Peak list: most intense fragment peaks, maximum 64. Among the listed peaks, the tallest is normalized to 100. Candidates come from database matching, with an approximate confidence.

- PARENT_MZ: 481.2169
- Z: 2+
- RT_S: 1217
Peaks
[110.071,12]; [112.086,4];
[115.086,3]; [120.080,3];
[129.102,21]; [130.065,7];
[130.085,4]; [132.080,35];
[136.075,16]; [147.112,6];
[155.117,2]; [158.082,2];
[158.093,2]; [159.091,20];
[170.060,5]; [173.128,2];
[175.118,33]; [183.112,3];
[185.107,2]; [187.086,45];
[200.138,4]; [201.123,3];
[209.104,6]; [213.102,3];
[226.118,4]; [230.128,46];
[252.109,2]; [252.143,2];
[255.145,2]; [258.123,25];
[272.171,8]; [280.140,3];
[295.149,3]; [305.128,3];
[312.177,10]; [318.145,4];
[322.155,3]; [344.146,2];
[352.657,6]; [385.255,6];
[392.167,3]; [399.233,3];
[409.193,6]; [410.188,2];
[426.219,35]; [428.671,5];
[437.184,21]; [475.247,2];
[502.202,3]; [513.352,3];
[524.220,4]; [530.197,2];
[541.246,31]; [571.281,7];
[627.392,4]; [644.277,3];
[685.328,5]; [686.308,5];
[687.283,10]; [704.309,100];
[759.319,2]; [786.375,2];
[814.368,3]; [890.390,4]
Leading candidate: AWYDNHR (prob. 0.99)
Modifications: none; Bond coverage: 6 of 6; Protein match: DnaJ homolog subfamily C member 21 (DNAJC21, Q5F1R6); Position in protein: 63-69; Species: Homo sapiens; Precursor neutral mass: 960.419 Da
Fragment matches: Imm-H (110.071) | Imm-R-NH3 (112.086) | Imm-Y (136.075) | y1-NH3 (158.093) | Imm-W (159.091) | y1 (175.118) | a2 (230.128) | internal NH (252.109) | b2 (258.123) | y2-NH3 (295.149) | y2 (312.177) | y5-NH3(2+) (344.146) | y5(2+) (352.657) | y3-NH3 (409.193) | y3 (426.219) | y6-NH3(2+) (437.184) | y4-NH3 (524.220) | internal YDNH (530.197) | y4 (541.246) | y5-NH3 (687.283) | y5 (704.309) | y6 (890.390)

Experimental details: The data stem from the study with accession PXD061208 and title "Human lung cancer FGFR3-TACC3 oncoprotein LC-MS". Biological source: Homo sapiens. Conditions of this sample: strain: A549; material: cell lysate immunoprecipitate; genotype: FGFR3 overexpression; extract: anti-FLAG immunoprecipitation. Peptides were produced with trypsin as the protease. The mass spectrometer used was Orbitrap Exploris 480, with HCD as the fragmentation method.